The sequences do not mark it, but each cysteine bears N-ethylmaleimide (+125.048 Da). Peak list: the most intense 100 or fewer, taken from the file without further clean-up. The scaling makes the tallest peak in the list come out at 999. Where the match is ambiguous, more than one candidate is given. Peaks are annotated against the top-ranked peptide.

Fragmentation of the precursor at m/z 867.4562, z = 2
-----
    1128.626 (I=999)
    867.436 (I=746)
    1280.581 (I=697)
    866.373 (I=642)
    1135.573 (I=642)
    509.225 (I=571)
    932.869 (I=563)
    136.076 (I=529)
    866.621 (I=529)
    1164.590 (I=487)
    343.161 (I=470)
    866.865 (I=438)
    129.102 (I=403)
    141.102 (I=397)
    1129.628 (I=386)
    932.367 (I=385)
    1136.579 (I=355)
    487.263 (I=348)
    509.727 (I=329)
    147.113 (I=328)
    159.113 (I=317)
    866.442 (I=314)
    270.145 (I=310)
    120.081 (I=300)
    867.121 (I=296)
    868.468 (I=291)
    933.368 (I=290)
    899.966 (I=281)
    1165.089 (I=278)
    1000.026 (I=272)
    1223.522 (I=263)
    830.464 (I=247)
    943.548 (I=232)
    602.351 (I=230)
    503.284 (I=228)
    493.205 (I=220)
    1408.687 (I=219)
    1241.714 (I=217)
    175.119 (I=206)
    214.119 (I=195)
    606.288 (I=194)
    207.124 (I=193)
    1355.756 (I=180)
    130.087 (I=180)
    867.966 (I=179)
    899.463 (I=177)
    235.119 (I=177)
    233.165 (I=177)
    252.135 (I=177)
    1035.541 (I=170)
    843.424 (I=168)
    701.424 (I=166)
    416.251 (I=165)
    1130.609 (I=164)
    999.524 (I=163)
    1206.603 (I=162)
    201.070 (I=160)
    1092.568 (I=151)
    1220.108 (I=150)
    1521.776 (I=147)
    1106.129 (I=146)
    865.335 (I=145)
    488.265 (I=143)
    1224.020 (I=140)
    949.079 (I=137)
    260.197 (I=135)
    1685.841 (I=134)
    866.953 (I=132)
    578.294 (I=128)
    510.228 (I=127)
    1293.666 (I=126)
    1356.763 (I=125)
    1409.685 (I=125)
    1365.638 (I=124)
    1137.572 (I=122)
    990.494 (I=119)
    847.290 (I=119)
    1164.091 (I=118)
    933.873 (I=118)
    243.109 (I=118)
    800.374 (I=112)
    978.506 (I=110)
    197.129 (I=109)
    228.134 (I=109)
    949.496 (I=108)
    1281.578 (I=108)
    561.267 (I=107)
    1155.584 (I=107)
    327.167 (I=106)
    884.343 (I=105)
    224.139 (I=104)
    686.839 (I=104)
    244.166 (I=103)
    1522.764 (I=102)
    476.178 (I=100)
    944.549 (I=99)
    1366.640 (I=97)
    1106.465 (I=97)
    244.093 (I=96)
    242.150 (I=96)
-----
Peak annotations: y10 at 1128.63; immonium Y at 136.08; internal-VQD at 343.16; y1-H2O at 129.10; y10 iso1 at 1129.63; y1 at 147.11; y7 at 830.46; y8 at 943.55; y5 at 602.35; y4 at 503.28; b4 at 493.21; y11 at 1241.71; b5 at 606.29; y12 at 1355.76; y1-NH3 at 130.09; y6 at 701.42; y2 at 260.20; a5 at 578.29; y12 iso1 at 1356.76; b4-NH3 at 476.18; y8 iso1 at 944.55
Putative peptide: YSQNLGQLEVVQDLK
Match confidence: 0.99
Other contenders: none in contention
Modified residues: none; Calculated monoisotopic mass: 1732.8996 Da; Mass error: -1.0 ppm; Share of listed intensity explained: 25%; Observed mass: 1732.898 Da; Stretches of unproven order: Y1-Q3, G6-Q7, Q12-D13

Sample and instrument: Material from Drosophila melanogaster was analysed. Recorded for this sample: strain: S2R+; material: cells; genotype: control knockdown (lacZ dsRNA). The proteins underwent trypsin digestion. Which instrument and fragmentation? Q Exactive Plus and HCD.